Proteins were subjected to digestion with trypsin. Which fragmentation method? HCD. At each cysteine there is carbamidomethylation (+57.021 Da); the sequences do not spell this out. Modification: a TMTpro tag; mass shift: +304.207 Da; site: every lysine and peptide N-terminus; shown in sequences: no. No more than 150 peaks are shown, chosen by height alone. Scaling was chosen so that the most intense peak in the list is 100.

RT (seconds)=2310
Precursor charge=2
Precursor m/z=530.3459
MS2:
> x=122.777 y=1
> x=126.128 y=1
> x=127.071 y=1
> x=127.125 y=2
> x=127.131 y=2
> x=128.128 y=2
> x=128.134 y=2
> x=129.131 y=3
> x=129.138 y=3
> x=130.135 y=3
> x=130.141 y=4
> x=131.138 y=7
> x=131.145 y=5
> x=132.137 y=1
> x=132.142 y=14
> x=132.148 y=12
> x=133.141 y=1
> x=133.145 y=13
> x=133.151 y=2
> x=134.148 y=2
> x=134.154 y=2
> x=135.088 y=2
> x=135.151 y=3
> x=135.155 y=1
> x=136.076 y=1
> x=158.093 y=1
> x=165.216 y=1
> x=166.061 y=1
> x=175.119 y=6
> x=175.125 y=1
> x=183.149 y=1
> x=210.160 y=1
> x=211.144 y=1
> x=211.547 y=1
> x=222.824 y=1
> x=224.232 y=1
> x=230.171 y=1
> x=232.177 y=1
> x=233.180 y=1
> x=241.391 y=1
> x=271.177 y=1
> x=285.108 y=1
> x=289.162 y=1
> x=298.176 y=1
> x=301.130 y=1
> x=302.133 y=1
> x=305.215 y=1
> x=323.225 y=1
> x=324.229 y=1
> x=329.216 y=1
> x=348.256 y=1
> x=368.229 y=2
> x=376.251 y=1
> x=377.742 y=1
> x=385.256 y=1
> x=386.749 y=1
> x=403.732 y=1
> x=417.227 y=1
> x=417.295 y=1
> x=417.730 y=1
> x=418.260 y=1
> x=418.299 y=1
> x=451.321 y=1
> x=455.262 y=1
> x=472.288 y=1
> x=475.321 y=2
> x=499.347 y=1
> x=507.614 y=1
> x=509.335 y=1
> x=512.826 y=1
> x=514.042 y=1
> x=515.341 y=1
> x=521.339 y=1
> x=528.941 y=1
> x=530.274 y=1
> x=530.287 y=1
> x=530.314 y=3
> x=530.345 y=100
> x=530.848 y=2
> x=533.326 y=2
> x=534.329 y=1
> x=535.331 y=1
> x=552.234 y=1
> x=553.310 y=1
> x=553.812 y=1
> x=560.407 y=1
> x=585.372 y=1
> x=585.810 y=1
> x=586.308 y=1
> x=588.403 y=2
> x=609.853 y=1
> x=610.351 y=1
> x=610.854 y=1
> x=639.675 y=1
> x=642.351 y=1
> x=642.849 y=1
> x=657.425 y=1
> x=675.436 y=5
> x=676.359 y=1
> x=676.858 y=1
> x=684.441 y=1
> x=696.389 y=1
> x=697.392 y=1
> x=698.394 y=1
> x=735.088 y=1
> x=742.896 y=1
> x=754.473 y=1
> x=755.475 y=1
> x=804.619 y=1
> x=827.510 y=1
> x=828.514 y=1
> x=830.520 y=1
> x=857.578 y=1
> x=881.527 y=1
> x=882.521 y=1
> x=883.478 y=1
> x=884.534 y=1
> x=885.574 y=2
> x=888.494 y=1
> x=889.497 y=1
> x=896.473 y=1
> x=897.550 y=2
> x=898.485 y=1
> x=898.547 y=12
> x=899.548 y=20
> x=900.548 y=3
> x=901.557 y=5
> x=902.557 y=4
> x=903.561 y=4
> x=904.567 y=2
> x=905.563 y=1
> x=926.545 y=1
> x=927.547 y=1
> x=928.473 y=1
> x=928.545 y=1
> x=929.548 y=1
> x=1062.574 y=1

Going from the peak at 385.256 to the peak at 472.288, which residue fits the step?
They sit 87.032 apart, and that matches serine (S) (residue mass 87.032).

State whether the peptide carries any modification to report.
No reportable modification.

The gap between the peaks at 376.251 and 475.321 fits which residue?
Subtraction gives 99.070, which matches the residue mass of valine (V) (99.068).

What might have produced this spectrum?
AVLSPIR
ID confidence: highly likely, 90%

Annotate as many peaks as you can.
530.35 prec^2, 132.14 tag reporter, 133.15 tag reporter, 132.15 tag reporter, 131.14 tag reporter, 175.12 y(1), 131.15 tag reporter, 675.44 b(4), 130.14 tag reporter, 129.13 tag reporter, 135.15 tag reporter, 129.14 tag reporter, 130.14 tag reporter, 368.23 y(3)-NH3, 134.15 tag reporter, 134.15 tag reporter, 127.13 tag reporter, 133.15 tag reporter, 127.13 tag reporter, 530.85 prec^2+i, 128.13 tag reporter, 885.57 b(6), 128.13 tag reporter, 475.32 b(2), 588.40 b(3), 657.43 b(4)-H2O, 376.25 b(1), 126.13 tag reporter, 684.44 y(6), 455.26 y(4)-NH3, 857.58 a(6), 521.34 prec-H2O^2, 385.26 y(3), 585.37 y(5), 305.22 cleaved tag, 158.09 y(1)-NH3, 472.29 y(4), 348.26 a(1), 271.18 y(2)-NH3, 754.47 b(5)-H2O, 135.16 tag reporter, 560.41 a(3), 298.18 int. LSP, 132.14 tag reporter, 133.14 tag reporter

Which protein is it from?
[F-actin]-monooxygenase MICAL3 (Mical3, Q8CJ19), residues 1213 to 1219 (other genes whose proteins hold it: 1).

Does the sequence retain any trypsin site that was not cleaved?
None present.

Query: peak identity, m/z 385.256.
The ion at m/z 385.256 is y(3), corresponding to the last 3 residues (PIR), charge 1+.

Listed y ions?
y1, y3, y4, y5 and y6.